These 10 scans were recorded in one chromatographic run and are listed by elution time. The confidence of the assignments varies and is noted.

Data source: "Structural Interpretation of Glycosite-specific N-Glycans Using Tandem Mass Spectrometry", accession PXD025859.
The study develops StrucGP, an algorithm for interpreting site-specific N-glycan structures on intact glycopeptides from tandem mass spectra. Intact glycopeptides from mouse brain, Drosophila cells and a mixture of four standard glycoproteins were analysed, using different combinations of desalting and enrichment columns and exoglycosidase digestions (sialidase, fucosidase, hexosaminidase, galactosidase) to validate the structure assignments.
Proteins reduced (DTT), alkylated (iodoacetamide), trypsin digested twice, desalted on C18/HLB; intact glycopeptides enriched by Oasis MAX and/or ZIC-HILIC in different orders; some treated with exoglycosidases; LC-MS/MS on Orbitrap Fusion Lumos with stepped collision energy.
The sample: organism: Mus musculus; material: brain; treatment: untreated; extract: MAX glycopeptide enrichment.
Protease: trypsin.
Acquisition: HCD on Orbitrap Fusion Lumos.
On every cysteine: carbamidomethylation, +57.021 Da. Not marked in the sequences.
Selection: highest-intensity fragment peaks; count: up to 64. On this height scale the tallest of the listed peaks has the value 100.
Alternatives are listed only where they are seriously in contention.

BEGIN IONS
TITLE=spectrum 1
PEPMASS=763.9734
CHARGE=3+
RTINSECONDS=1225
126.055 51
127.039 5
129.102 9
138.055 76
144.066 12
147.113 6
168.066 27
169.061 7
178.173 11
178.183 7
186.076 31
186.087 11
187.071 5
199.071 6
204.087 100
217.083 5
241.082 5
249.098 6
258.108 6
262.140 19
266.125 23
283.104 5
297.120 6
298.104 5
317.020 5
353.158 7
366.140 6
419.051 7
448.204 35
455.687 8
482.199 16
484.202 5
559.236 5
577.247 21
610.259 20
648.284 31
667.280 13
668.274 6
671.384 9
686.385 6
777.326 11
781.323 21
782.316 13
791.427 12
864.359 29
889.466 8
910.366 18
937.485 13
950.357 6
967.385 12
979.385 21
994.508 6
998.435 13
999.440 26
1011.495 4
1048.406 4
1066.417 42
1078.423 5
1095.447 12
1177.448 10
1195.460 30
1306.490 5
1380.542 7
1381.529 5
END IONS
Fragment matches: 1066.417 = y10; 448.204 = y4; 648.284 = y6; 1195.460 = y11; 864.359 = y8; 266.125 = b2; 781.323 = b7; 979.385 = y9; 577.247 = y5; 610.259 = b5; 262.140 = y2; 910.366 = b8; 482.199 = b4; 667.280 = b6; 967.385 = b9; 1095.447 = b10; 186.087 = int QG; 777.326 = y7; 1177.448 = y11-H2O; 129.102 = y1-H2O; 455.687 = b8^2+; 1380.542 = y13; 353.158 = b3; 249.098 = b2-NH3; 258.108 = int EQ; 297.120 = b5-NH3^2+; 199.071 = int SE-H2O; 147.113 = y1; 950.357 = b18^2+; 1306.490 = y12-NH3; 559.236 = y5-H2O; 217.083 = int SE; 1078.423 = b10-NH3; 187.071 = int Q(+0.98)G; 484.202 = b9^2+; 1048.406 = y10-H2O
Candidate peptides: {"HQSEQGNQ(+0.98)GQESDSEAEGEDK": 0.65, "HQSEQGN(+0.98)QGQESDSEAEGEDK": 0.35}
The doubt is over which residue is modified.
Neutral mass: 2288.898 Da

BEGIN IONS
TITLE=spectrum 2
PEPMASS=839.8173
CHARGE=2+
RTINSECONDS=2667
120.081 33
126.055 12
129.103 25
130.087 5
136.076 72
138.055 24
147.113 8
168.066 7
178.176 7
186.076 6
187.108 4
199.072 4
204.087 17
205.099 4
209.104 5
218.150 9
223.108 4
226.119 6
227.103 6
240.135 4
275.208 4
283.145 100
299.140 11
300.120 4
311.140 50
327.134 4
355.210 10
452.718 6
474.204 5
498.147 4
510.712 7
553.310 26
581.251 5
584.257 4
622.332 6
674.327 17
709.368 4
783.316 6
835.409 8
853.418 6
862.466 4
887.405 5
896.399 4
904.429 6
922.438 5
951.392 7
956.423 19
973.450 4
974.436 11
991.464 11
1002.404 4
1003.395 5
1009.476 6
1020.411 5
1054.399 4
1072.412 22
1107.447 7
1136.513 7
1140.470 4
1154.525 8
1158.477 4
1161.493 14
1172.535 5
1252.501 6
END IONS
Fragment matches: 283.145 = a2; 136.076 = immonium Y; 311.140 = b2; 120.081 = immonium F; 553.310 = y5; 129.103 = y1-H2O; 299.140 = int YY-CO; 355.210 = y3; 218.150 = y2; 147.113 = y1; 510.712 = y10-H3PO4^2+; 951.392 = y9; 1107.447 = y11-H3PO4; 622.332 = y6-H3PO4; 853.418 = y9-H3PO4; 1020.411 = y10-H3PO4; 474.204 = b3; 130.087 = y1-NH3; 209.104 = int HA; 709.368 = y7-H3PO4; 327.134 = int YY
Candidate peptides: {"FYYSS(+79.97)GSSS(+79.97)PTHAK": 0.90, "FYYSS(+79.97)GSS(+79.97)SPTHAK": 0.05}
The doubt is over which residue is modified.
Share of listed intensity explained: 56% | Backbone bonds with an ion: 7 of 13 | Neutral mass: 1677.620 Da

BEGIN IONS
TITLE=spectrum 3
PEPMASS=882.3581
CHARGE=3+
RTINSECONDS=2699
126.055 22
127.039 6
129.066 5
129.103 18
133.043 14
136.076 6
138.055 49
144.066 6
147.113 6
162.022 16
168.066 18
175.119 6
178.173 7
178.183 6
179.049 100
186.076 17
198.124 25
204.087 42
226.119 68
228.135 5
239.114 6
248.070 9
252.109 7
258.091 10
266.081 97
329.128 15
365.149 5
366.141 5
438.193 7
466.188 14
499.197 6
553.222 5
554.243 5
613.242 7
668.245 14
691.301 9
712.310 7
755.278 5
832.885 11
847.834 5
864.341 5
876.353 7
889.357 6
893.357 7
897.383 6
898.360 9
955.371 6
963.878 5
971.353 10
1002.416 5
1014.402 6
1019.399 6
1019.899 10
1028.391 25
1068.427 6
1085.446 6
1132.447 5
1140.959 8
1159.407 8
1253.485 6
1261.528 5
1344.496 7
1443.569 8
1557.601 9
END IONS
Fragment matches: 179.049 = y1; 266.081 = y2; 226.119 = b2; 198.124 = a2; 329.128 = int PCA; 668.245 = int PCAHSD; 133.043 = immonium C(cam); 466.188 = int PCAH; 258.091 = int PC; 691.301 = b6; 248.070 = y2-H2O; 1140.959 = b21^2+; 893.357 = b8; 252.109 = int NH; 876.353 = parent-H2O^3+; 499.197 = int HTME; 1253.485 = b12; 239.114 = int HT; 365.149 = y3; 1132.447 = b21-NH3^2+; 554.243 = b5; 553.222 = int PCAHS; 228.135 = int QV; 1261.528 = y11
Candidate peptides: {"PQPCAHSDSSEGMGQVNHTMEVSC": 0.90}
Share of listed intensity explained: 52% | Backbone bonds with an ion: 9 of 23 | Neutral mass: 2644.052 Da

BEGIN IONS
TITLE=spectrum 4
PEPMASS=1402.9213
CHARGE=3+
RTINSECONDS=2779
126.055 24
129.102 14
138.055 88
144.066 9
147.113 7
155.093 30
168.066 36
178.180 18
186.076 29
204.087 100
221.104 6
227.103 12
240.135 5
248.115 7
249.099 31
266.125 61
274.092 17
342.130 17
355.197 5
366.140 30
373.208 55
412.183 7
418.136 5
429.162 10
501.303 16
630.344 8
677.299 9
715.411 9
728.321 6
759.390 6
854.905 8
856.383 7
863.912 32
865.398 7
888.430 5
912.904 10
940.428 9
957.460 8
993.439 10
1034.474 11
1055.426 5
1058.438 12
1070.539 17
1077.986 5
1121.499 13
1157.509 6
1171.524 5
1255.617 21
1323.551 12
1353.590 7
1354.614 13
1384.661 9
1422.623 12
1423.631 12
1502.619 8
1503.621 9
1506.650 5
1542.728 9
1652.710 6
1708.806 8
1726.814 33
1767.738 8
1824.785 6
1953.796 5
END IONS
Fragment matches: 266.125 = b2; 373.208 = y3; 1726.814 = y16-H3PO4; 863.912 = y16-H3PO4^2+; 249.099 = b2-NH3; 1255.617 = y11-H3PO4; 1070.539 = y9-H3PO4; 342.130 = int PED; 501.303 = y4; 129.102 = y1-H2O; 1121.499 = b10; 1323.551 = b12; 227.103 = int PE; 1423.631 = b13 iso1; 1422.623 = b13; 1034.474 = y19-H3PO4^2+; 429.162 = int SPED; 993.439 = b9; 912.904 = y16^2+; 677.299 = b6; 1384.661 = y12-H3PO4; 1542.728 = y14-H3PO4; 957.460 = y8-H3PO4; 1767.738 = b16; 630.344 = y5; 412.183 = int PGQE; 147.113 = y1; 248.115 = b2-H2O; 1353.590 = y11; 759.390 = y6; 1652.710 = b15; 355.197 = y3-H2O; 1506.650 = b14-NH3; 1953.796 = b18; 888.430 = y7; 1055.426 = y8; 1077.986 = y20-H3PO4^2+
Candidate peptides: {"HQPGQESTQQSDVTEDGESPEDPSGTEGQLS(+79.97)EEEKPEK selected as M+1": 0.99}
Share of listed intensity explained: 50% | Backbone bonds with an ion: 18 of 37 | Neutral mass: 4205.742 Da (M+1 peak)

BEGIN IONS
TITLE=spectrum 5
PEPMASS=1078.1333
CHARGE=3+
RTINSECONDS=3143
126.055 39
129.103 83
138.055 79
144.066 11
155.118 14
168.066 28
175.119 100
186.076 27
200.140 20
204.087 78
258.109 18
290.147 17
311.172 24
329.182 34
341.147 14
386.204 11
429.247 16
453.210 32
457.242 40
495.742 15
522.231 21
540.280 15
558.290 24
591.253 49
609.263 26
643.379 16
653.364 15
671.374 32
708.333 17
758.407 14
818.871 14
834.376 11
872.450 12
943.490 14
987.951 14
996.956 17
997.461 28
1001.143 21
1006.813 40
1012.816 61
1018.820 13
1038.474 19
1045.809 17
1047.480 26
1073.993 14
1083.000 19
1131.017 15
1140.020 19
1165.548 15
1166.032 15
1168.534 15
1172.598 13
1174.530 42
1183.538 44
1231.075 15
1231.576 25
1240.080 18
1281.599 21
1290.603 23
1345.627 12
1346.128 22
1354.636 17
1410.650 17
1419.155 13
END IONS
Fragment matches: 175.119 = y1; 457.242 = b5; 329.182 = b3; 671.374 = b7; 453.210 = y3; 609.263 = y5-H3PO4; 558.290 = b6; 311.172 = b3-H2O; 522.231 = y4-H3PO4; 200.140 = b2; 258.109 = int AEG; 708.333 = y6-H3PO4; 290.147 = y2; 643.379 = a7; 429.247 = a5; 540.280 = b6-H2O; 653.364 = b7-H2O; 943.490 = b10; 758.407 = b8; 1172.598 = b13; 872.450 = b9; 386.204 = b4
Candidate peptides: {"KAEGATLSNATGAVESTSQAGDRGS(+79.97)VSS(+79.97)YDR": 0.40, "KAEGATLSNATGAVESTS(+79.97)QAGDRGSVSS(+79.97)YDR": 0.20, "KAEGATLSNATGAVES(+79.97)TSQAGDRGSVSS(+79.97)YDR": 0.20, "KAEGATLSNATGAVEST(+79.97)SQAGDRGSVSS(+79.97)YDR": 0.10}
The doubt is over which residue is modified.
Neutral mass: 3231.378 Da

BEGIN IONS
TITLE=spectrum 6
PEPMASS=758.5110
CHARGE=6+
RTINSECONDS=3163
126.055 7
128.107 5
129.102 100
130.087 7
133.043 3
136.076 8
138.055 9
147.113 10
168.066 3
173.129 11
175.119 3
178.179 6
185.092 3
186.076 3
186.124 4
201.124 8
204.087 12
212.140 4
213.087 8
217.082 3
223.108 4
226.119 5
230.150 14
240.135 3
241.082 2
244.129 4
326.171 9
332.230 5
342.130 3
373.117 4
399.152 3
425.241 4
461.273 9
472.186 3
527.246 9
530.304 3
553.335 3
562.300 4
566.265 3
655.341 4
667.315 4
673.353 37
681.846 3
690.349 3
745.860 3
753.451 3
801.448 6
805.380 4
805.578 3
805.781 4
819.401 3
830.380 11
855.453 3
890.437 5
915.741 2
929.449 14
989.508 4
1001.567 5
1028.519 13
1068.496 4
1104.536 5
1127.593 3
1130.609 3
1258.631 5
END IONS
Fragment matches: 129.102 = y1-H2O; 673.353 = y6; 173.129 = a2; 147.113 = y1; 461.273 = y4; 527.246 = int PDEGK; 326.171 = int PDL; 136.076 = immonium Y; 201.124 = b2; 130.087 = y1-NH3; 801.448 = y7; 332.230 = y3; 1001.567 = y9; 562.300 = int PDLVH; 655.341 = y6-H2O; 425.241 = int PDLV; 681.846 = y12^2+; 342.130 = int PDE; 1130.609 = y10; 399.152 = int PDEG; 753.451 = b7
Candidate peptides: {"VTKPDLVHQEAVDKEES(+79.97)YESSGEHES(+79.97)LTMESLKPDEGKK": 0.10, "VTKPDLVHQEAVDKEESYES(+79.97)SGEHES(+79.97)LTMESLKPDEGKK": 0.10, "VTKPDLVHQEAVDKEES(+79.97)YES(+79.97)SGEHESLTMESLKPDEGKK": 0.10, "VTKPDLVHQEAVDKEES(+79.97)YESS(+79.97)GEHESLTMESLKPDEGKK": 0.10}
The doubt is over which residue is modified.
Neutral mass: 4545.022 Da

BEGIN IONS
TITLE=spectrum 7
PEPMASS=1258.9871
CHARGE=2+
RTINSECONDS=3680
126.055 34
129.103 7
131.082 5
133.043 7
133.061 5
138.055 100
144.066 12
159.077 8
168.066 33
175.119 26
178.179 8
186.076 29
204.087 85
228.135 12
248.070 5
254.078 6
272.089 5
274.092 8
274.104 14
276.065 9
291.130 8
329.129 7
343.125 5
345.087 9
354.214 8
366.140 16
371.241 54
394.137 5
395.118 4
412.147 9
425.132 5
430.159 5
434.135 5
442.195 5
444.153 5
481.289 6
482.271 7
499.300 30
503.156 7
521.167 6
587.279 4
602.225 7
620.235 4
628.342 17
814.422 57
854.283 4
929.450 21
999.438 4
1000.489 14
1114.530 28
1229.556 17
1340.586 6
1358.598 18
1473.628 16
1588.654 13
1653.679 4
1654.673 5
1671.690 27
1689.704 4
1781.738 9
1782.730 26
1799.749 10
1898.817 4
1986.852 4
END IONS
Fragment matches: 814.422 = y6; 371.241 = y3; 499.300 = y4; 1114.530 = y9; 1671.690 = y14-H3PO4; 175.119 = y1; 929.450 = y7; 1358.598 = y11; 1229.556 = y10; 628.342 = y5; 1473.628 = y12; 1000.489 = y8; 274.104 = b3; 1588.654 = y13; 228.135 = int VQ; 1799.749 = y15-H3PO4; 276.065 = int DC; 159.077 = b2; 354.214 = y3-NH3; 133.043 = immonium C(cam); 503.156 = b5-H2O; 482.271 = y4-NH3; 602.225 = b6-H2O; 481.289 = y4-H2O; 521.167 = b5; 1340.586 = y11-H2O; 248.070 = int CS; 434.135 = b4; 131.082 = a2; 430.159 = int EDNA; 1898.817 = y16-H3PO4; 620.235 = b6
Candidate peptides: {"SADCSVQT(+79.97)DDEDNADWEQPVR": 0.99}
Share of listed intensity explained: 50% | Backbone bonds with an ion: 17 of 20 | Neutral mass: 2515.960 Da

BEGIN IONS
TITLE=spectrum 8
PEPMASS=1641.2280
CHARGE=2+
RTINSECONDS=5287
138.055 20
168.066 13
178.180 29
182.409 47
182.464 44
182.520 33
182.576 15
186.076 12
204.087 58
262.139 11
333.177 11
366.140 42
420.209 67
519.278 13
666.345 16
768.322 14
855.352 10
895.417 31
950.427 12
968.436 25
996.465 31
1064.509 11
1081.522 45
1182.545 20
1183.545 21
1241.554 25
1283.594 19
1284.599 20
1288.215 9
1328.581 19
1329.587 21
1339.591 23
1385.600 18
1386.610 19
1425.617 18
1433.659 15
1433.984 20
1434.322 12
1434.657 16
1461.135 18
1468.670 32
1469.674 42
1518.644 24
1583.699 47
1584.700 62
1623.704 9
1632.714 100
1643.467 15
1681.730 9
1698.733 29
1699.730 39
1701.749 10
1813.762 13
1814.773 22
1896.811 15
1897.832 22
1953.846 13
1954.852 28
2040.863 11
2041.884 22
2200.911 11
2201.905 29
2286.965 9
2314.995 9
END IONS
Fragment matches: 1632.714 = parent-NH3^2+; 420.209 = y4; 1584.700 = y15 iso1; 1583.699 = y15; 1081.522 = b10; 1469.674 = y14 iso1; 1699.730 = b16 iso1; 1468.670 = y14; 895.417 = y9; 996.465 = y10; 2201.905 = y21 iso1; 1698.733 = b16; 1954.852 = y19 iso1; 968.436 = b9; 1241.554 = b11; 2041.884 = y20 iso1; 1814.773 = b17 iso1; 1183.545 = y11 iso1; 1329.587 = b12 iso1; 1182.545 = y11; 1284.599 = y12 iso1; 1283.594 = y12; 1386.610 = b13 iso1; 1328.581 = b12; 1385.600 = b13; 666.345 = y6; 1896.811 = y18; 768.322 = b7; 1813.762 = b17; 519.278 = y5; 1953.846 = y19; 950.427 = b9-H2O; 2200.911 = y21; 333.177 = y3; 2040.863 = y20; 262.139 = y2; 855.352 = b8
Candidate peptides: {"VFDAGDYSLLCSGPSEN(+0.98)GQTWTGGDFVSADK": 0.98}
Share of listed intensity explained: 64% | Backbone bonds with an ion: 18 of 30 | Neutral mass: 3280.441 Da

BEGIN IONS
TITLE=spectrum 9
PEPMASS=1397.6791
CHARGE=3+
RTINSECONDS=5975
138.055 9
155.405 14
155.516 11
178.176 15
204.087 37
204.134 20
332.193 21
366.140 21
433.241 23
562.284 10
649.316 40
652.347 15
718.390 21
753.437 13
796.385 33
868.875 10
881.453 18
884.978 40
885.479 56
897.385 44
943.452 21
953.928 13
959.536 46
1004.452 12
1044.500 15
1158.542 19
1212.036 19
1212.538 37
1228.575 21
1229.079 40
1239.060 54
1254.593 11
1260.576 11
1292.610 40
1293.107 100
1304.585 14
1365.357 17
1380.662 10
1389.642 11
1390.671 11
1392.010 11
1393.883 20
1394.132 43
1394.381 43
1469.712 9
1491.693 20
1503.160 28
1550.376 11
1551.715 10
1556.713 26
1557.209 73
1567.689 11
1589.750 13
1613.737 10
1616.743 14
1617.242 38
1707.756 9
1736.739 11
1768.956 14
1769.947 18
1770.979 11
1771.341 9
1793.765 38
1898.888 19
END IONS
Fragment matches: 885.479 = y17^2+ iso1; 959.536 = y8; 1394.132 = b26^2+; 884.978 = y17^2+; 1617.242 = b31^2+ iso1; 1212.538 = b22^2+ iso1; 1212.036 = b22^2+; 1769.947 = y17 iso1; 652.347 = y5; 1616.743 = b31^2+; 1768.956 = y17; 1392.010 = parent-NH3^3+
Candidate peptides: {"S(+79.97)QQQKPEEEAVSSSQSPTATEIPGPLGSGLMPPLPFFNK": 0.20, "SQQQKPEEEAVSSSQS(+79.97)PTATEIPGPLGSGLMPPLPFFNK": 0.05, "SQQQKPEEEAVS(+79.97)SSQSPTATEIPGPLGSGLMPPLPFFNK": 0.05}
The doubt is over which residue is modified.
Neutral mass: 4190.015 Da

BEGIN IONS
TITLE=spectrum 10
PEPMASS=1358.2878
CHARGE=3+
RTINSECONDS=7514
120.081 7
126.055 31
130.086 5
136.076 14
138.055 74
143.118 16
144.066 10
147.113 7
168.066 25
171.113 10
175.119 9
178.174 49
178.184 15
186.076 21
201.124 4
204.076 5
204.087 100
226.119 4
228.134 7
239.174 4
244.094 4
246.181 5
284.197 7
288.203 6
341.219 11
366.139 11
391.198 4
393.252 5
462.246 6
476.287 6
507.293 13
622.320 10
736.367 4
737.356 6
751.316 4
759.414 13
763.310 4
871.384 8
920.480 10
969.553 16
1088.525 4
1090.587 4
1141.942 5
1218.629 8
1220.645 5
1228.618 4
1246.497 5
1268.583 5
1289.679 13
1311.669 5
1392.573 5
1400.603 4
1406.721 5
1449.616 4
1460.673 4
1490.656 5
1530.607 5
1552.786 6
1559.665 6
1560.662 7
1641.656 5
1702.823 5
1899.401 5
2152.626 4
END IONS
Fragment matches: 136.076 = immonium Y; 1289.679 = y13; 507.293 = y4; 622.320 = y5; 920.480 = y8; 1218.629 = y12; 147.113 = y1; 120.081 = immonium F; 284.197 = b3; 1392.573 = b24^2+; 130.086 = y1-NH3; 246.181 = y2; 393.252 = y3; 736.367 = y6; 1090.587 = y10
Candidate peptides: {"ILGYTEDQVVSCDFNSNSHSS(+79.97)TFDAGAGIALNDNFVK": 0.20, "ILGYTEDQVVSCDFNSNSHS(+79.97)STFDAGAGIALNDNFVK": 0.15, "ILGYTEDQVVSCDFNSNS(+79.97)HSSTFDAGAGIALNDNFVK": 0.15, "ILGYTEDQVVSCDFNSNSHSST(+79.97)FDAGAGIALNDNFVK": 0.10}
The doubt is over which residue is modified.
Neutral mass: 4071.842 Da